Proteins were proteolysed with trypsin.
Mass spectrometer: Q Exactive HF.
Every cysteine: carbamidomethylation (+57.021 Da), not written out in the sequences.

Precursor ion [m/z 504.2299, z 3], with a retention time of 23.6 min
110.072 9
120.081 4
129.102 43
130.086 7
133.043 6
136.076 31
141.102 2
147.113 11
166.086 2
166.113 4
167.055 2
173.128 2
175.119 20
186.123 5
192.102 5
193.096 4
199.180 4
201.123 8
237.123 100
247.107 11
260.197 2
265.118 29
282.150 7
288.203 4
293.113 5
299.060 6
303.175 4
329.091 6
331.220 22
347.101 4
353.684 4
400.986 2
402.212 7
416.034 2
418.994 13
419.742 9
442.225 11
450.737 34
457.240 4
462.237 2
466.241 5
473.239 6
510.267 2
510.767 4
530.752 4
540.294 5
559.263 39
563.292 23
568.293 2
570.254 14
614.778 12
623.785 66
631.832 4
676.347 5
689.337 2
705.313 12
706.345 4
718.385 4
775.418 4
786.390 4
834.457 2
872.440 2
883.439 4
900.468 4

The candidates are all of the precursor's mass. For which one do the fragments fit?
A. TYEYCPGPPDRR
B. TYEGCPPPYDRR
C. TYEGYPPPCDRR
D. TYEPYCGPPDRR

B, which is TYEGCPPPYDRR. Ion matches (b and y): 7 for A, 12 for B, 8 for C and 7 for D.

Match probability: 0.99
Peaks accounted for:
C(cam) immonium 133.043
Y immonium 136.076
y2²⁺ 166.113
y1 175.119
a2 237.123
b2-H2O 247.107
b2 265.118
int(YE) 293.113
int(EGC-H2O) 329.091
y2 331.220
int(EGC) 347.101
y5²⁺ 353.684
y6²⁺ 402.212
y7-NH3²⁺ 442.225
y7²⁺ 450.737
y8²⁺ 530.752
y9²⁺ 559.263
int(PPPYD) 570.254
y10-H2O²⁺ 614.778
y10²⁺ 623.785
y5-NH3 689.337
y11²⁺ 705.313
y6-NH3 786.390
y7-NH3 883.439
y7 900.468